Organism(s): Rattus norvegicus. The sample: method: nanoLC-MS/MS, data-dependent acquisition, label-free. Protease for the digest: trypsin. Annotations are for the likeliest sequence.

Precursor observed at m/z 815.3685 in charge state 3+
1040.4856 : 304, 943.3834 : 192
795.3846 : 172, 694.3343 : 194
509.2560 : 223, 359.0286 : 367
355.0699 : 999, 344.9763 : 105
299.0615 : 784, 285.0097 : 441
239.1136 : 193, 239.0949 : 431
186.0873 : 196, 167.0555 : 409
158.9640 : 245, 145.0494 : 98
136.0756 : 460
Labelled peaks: 136.0756 -> immonium Y, 1040.4856 -> y11, 509.2560 -> y5, 694.3343 -> y7, 239.1136 -> b2, 943.3834 -> b11, 795.3846 -> y8
Top candidate: THGSGSGQSSGLGQYGSTTGQTSSSK
Chance of being right: 60%
Not ruled out: something else 40%
Measured neutral mass: 2443.084 Da